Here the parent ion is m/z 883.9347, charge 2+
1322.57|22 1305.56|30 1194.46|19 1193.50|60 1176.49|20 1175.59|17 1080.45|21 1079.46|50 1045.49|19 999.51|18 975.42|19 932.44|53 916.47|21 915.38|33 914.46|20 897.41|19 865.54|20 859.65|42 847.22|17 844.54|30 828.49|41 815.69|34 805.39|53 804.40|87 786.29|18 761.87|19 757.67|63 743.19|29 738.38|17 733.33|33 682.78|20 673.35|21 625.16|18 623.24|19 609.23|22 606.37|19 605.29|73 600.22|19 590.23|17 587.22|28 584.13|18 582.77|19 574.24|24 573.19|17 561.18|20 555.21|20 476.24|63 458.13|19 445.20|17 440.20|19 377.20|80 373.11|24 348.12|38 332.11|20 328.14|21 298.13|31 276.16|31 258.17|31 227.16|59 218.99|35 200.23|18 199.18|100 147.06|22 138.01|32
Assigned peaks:
| m/z | ion |
|---|---|
| 199.18 | a2 |
| 804.40 | y7 |
| 377.20 | y3 |
| 605.29 | y5 |
| 476.24 | y4 |
| 1193.50 | y10 |
| 227.16 | b2 |
| 805.39 | y7 isotope |
| 932.44 | y8 |
| 1079.46 | y9 |
| 733.33 | y6 |
| 298.13 | b3 |
| 276.16 | y2 |
| 587.22 | y5-H2O |
| 574.24 | b5 |
| 1322.57 | y11 |
| 147.06 | y1 |
| 1080.45 | y9 isotope |
| 914.46 | y8-H2O |
| 1176.49 | y10-NH3 |
| 1194.46 | y10 isotope |
| 606.37 | y5 isotope |
| 445.20 | b4 |
| 1175.59 | y10-H2O |
Leading candidate: IIAM[+15.9949]ENFQAQEVTEK
Estimated confidence: 0.99
Molecular formula: C76H123N19O27S
Precursor mass error: -0.5 ppm
Matched intensity: 51%
Bonds covered: 13 of 14
Protein's organism: Trichodesmium erythraeum
Measured neutral mass: 1765.855 Da

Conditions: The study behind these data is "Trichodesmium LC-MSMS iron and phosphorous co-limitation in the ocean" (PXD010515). The origin of the sample is Trichodesmium erythraeum IMS101. The protein sample was treated with trypsin for digestion. The instrument used was Orbitrap Fusion. Fragment m/z values are accurate only to about 0.5.